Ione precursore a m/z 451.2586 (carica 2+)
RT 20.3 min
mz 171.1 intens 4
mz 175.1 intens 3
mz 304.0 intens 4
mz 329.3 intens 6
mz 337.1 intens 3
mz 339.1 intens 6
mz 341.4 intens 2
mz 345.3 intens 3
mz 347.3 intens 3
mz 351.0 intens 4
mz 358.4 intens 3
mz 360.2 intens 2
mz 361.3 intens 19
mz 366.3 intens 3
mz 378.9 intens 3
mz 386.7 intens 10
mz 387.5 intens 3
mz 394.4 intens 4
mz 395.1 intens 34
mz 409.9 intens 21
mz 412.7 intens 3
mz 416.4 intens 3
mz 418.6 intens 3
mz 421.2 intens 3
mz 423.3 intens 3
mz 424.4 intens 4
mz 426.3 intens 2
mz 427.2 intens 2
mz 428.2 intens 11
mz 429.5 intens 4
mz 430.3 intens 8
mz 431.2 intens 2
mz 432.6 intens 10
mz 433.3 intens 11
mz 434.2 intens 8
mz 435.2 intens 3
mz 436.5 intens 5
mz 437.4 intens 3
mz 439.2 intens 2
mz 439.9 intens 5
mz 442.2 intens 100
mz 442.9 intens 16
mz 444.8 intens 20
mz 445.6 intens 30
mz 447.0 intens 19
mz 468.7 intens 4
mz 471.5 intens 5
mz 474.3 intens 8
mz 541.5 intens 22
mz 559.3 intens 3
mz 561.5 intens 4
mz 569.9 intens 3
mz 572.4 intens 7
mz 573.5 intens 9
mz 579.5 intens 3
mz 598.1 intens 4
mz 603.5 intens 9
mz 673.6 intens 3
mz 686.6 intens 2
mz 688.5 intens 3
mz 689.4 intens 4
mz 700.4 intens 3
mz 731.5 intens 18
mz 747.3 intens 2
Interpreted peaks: 175.1: y(1) +R; 361.3: y(3) +GE; 474.3: y(4) +L; 573.5: y(5) +V; 731.5: y(7) +SA; 171.1: b(2) +AV; 329.3: b(4) +SA; 541.5: b(6) +VL; 442.2: p-H2O++
Proposed sequence: AVSAVLGER (prob. 95%)
Mods: none; Chemical formula: C38H68N12O13; Calculated monoisotopic mass: 900.5029 Da; Cleavages seen: 5 of 8; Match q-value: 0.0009

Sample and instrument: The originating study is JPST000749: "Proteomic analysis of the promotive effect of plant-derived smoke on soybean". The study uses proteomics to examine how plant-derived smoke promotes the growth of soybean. Experimental condition: organism: Glycine max (soybean). Enzymatic digestion was performed using trypsin. Run on LTQ Orbitrap. Fragment m/z values are accurate only to about 0.5.